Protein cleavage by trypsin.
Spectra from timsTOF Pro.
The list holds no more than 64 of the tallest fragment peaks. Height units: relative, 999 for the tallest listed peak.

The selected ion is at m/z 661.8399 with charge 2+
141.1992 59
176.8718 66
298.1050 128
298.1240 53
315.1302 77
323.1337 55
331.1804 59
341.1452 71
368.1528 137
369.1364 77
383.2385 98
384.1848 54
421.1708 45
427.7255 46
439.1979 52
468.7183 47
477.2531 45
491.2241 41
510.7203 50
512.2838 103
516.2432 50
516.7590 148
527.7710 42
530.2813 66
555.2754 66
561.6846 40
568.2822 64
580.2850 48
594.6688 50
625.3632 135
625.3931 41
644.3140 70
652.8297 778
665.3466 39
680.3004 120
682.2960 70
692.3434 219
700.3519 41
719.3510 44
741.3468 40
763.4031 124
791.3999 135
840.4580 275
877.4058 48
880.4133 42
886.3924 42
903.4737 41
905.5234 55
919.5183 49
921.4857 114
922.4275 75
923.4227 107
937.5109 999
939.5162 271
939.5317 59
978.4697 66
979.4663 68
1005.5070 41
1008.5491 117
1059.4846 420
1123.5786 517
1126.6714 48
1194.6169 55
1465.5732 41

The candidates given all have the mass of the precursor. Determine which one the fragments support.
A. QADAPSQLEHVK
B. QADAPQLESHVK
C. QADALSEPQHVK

Which one? A, QADAPSQLEHVK.

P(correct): 0.99
Labelled peaks: 383.2385 [y3] | 512.2838 [y4] | 625.3632 [y5] | 840.4580 [y7] | 937.5109 [y8] | 1008.5491 [y9] | 1123.5786 [y10] | 1194.6169 [y11] | 315.1302 [b3] | 298.1050 [b3-NH3] | 368.1528 [b4-H2O] | 369.1364 [b4-NH3] | 680.3004 [b7-H2O] | 922.4275 [b9-H2O] | 1059.4846 [b10-H2O] | 652.8297 [precursor-H2O++] | 384.1848 [int(APSQ)] | 555.2754 [int(PSQLE)]